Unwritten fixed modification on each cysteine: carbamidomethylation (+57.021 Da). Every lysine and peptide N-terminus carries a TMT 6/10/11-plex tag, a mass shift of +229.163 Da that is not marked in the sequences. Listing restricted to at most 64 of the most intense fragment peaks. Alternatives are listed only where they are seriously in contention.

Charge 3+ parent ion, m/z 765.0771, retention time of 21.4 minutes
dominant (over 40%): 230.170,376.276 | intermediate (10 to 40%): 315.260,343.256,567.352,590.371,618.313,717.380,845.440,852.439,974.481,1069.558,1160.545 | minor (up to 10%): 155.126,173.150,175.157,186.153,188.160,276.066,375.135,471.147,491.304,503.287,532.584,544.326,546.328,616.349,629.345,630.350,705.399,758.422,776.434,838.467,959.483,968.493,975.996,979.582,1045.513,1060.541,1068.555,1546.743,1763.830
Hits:
- ICDVQEADKADVDK | high
Mods: only the fixed ones
Molecular formula: C89[13C]12H168N21[15N]3O33S
Precursor mass error: -6.3 ppm
Matched intensity: 82%
Backbone bonds with an ion: 13 of 13
From protein: Retinal dehydrogenase 2 (aldh1a2, Q90XS8)
Protein positions: 66-79
Species: Danio rerio
Measured neutral mass: 2292.209 Da
Stretches of unproven order: none
Assignments: whole tag (230.170), y1 (376.276), b3 (618.313), y6++ (567.352), y3 (590.371), b8 (1160.545), b1 (343.256), b11++ (852.439), b5 (845.440), b6 (974.481), b4 (717.380), a1 (315.260), y4 (705.399), y11++ (838.467), y2 (491.304), y5-H2O (758.422), b13++ (959.483), y13++ (975.996), internal CDV (375.135), b2 (503.287), y5 (776.434), y7-NH3++ (616.349), b7 (1045.513), internal ADK (544.326), internal CD (276.066)

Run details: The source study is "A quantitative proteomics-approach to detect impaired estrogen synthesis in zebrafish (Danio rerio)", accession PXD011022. Source species: Danio rerio. Conditions of this sample: material: testis; time: 21 days exposure. The digest was prepared with trypsin. Instrument = Q Exactive.